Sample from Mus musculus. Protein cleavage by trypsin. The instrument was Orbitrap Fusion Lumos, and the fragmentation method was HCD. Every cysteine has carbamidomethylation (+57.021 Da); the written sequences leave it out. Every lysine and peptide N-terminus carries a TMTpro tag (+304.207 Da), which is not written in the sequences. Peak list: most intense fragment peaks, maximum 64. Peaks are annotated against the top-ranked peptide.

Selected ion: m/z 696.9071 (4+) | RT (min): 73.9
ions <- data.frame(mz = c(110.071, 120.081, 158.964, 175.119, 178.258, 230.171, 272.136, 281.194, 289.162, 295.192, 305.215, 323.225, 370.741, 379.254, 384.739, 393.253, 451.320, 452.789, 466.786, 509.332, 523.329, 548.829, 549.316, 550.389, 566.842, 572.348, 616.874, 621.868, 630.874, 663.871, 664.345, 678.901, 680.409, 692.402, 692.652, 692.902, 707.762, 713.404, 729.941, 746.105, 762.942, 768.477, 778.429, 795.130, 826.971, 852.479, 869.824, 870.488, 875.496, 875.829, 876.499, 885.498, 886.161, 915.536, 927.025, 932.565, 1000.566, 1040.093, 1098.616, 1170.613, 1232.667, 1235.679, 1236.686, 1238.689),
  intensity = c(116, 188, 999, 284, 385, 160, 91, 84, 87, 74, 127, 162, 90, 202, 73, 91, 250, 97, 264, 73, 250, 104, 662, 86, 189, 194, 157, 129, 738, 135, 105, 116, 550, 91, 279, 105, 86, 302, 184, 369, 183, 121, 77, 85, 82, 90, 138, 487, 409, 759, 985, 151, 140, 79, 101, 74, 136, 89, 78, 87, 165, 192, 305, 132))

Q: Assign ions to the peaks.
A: y1 175.119 | y2 289.162 | y4 549.316 | y5 664.345 | y6^2 548.829 | y8^2 663.871 | y9^2 713.404 | y10^2 762.942 | y11^2 826.971 | y12^2 870.488 | y13^2 927.025 | y14^2 1000.566 | y16^2 1098.616 | b2^2 295.192 | b4^2 393.253 | b5 932.565 | b5^2 466.786 | b6^2 523.329 | b7^2 566.842 | b8^2 630.874 | b9^2 680.409 | b10^2 729.941 | b13^3 707.762 | b14^3 746.105 | b15^3 795.130 | y2-NH3 272.136 | b2-NH3 572.348 | b4-NH3 768.477 | b4-NH3^2 384.739 | b5-NH3 915.536 | b8-H2O^2 621.868 | p-H2O^4 692.402 | p-NH3^4 692.652 | internal TEKD 778.429 | immonium F 120.081 | cleaved tag 305.215 | p-NH3^4 13C 692.902

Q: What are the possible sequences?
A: RQPVFISQVVTEKDFLNR, probability 0.99

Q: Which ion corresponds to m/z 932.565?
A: It is b5 at m/z 932.565: the first 5 residues (RQPVF), charge 1+.

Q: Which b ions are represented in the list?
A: b2, b4, b5, b6, b7, b8, b9, b10, b13, b14 and b15.

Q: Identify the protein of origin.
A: Protein transport protein Sec31A (Sec31a, Q3UPL0), residues 423 to 440.